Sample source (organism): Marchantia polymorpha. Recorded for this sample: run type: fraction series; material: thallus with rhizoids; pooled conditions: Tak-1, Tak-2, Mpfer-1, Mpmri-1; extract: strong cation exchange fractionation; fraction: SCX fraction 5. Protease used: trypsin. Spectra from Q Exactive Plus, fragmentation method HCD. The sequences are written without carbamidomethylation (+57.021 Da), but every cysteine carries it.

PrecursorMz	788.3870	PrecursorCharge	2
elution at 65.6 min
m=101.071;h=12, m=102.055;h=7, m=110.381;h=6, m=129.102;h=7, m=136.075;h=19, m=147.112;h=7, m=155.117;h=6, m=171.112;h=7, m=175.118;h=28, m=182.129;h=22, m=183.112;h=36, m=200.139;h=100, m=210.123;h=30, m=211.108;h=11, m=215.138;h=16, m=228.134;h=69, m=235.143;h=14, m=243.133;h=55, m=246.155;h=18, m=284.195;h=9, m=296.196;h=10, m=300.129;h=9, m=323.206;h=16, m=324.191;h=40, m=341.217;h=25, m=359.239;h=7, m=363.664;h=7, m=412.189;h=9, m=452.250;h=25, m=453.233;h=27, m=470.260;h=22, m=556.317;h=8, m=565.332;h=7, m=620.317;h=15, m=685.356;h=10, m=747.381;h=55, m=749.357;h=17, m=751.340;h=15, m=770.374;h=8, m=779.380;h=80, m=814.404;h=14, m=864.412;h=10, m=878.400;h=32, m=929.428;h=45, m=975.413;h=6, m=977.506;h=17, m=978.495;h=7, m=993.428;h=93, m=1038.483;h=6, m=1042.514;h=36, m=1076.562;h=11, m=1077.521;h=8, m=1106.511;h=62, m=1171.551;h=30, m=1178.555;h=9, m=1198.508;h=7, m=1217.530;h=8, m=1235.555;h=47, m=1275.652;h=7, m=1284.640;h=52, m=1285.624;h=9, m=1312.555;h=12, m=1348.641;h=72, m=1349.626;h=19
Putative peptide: QVLEIDEENM(ox)IAR, probability 0.99
PTMs: oxidation on M10
Share of listed intensity explained: 76%
Backbone bonds with an ion: 10 of 12
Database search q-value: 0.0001
Source protein: Delta(24)-sterol reductase (AXG93_3544s1030, A0A176VRE0)
Location: 116-128
Neutral mass: 1574.759 Da
Annotated peaks:
m=101.071;h=12 [a(1)], m=102.055;h=7 [immonium E], m=110.381;h=6 [?], m=129.102;h=7 [?], m=136.075;h=19 [?], m=147.112;h=7 [?], m=155.117;h=6 [?], m=171.112;h=7 [?], m=175.118;h=28 [y(1)], m=182.129;h=22 [?], m=183.112;h=36 [?], m=200.139;h=100 [a(2)], m=210.123;h=30 [b(2)-H2O], m=211.108;h=11 [b(2)-NH3], m=215.138;h=16 [int LE-CO], m=228.134;h=69 [b(2)], m=235.143;h=14 [?], m=243.133;h=55 [int LE], m=246.155;h=18 [y(2)], m=284.195;h=9 [?], m=296.196;h=10 [?], m=300.129;h=9 [?], m=323.206;h=16 [b(3)-H2O], m=324.191;h=40 [b(3)-NH3], m=341.217;h=25 [b(3)], m=359.239;h=7 [y(3)], m=363.664;h=7 [?], m=412.189;h=9 [?], m=452.250;h=25 [b(4)-H2O], m=453.233;h=27 [b(4)-NH3], m=470.260;h=22 [b(4)], m=556.317;h=8 [y(5)-CH4SO], m=565.332;h=7 [b(5)-H2O], m=620.317;h=15 [y(5)], m=685.356;h=10 [y(6)-CH4SO], m=747.381;h=55 [?], m=749.357;h=17 [y(6)], m=751.340;h=15 [?], m=770.374;h=8 [?], m=779.380;h=80 [parent-H2O++], m=814.404;h=14 [y(7)-CH4SO], m=864.412;h=10 [?], m=878.400;h=32 [y(7)], m=929.428;h=45 [y(8)-CH4SO], m=975.413;h=6 [y(8)-H2O], m=977.506;h=17 [?], m=978.495;h=7 [?], m=993.428;h=93 [y(8)], m=1038.483;h=6 [?], m=1042.514;h=36 [y(9)-CH4SO], m=1076.562;h=11 [?], m=1077.521;h=8 [?], m=1106.511;h=62 [y(9)], m=1171.551;h=30 [y(10)-CH4SO], m=1178.555;h=9 [?], m=1198.508;h=7 [?], m=1217.530;h=8 [b(10)], m=1235.555;h=47 [y(10)], m=1275.652;h=7 [?], m=1284.640;h=52 [y(11)-CH4SO], m=1285.624;h=9 [?], m=1312.555;h=12 [?], m=1348.641;h=72 [y(11)], m=1349.626;h=19 [?]